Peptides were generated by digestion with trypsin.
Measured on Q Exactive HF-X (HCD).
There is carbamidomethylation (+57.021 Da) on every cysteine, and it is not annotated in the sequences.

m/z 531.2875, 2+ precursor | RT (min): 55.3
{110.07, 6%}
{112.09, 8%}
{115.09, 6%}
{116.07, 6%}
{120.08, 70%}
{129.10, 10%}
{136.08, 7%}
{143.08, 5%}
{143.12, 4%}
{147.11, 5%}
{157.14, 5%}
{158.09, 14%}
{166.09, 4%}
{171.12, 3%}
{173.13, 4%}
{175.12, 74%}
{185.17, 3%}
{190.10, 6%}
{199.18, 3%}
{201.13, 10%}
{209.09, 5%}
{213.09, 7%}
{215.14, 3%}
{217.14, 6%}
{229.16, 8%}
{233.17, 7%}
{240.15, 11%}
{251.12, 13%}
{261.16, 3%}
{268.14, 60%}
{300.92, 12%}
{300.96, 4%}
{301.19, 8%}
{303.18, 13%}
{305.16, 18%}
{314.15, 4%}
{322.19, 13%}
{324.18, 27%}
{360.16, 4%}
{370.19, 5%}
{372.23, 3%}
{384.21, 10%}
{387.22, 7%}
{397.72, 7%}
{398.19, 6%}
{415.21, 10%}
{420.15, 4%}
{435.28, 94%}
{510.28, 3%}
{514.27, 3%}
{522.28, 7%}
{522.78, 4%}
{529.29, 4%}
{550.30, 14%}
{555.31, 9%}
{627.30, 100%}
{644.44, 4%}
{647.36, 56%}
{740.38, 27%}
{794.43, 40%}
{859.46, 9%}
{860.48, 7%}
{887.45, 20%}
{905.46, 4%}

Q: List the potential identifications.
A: {"[Gln->pyro-Glu]-QRFPDIFR": "secure"}

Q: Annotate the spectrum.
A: immonium R-NH3 (112.09) | immonium F (120.08) | y1-NH3 (158.09) | y1 (175.12) | int PD (213.09) | int IF-CO (233.17) | a2 (240.15) | b2-NH3 (251.12) | int IF (261.16) | b2 (268.14) | y2-NH3 (305.16) | b5++ (314.15) | y2 (322.19) | y5++ (324.18) | int FPD (360.16) | a3 (387.22) | y6++ (397.72) | b3-NH3 (398.19) | b3 (415.21) | y3 (435.28) | prec-H2O++ (522.28) | prec-NH3++ (522.78) | y4 (550.30) | b5 (627.30) | y5 (647.36) | b6 (740.38) | y6 (794.43) | a7 (859.46) | b7 (887.45)

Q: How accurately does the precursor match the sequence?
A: Calculation gives m/z 531.2800, hence an error of +14.1 ppm.

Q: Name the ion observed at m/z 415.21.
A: The m/z 415.21 peak is b3, meaning the first 3 residues (QRF), charge 1+.

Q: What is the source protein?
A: Thymidylate kinase (tmk, A0A1D2KF56, Brochothrix thermosphacta), residues 207 to 214.

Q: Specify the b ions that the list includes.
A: b2, b3, b5, b6 and b7.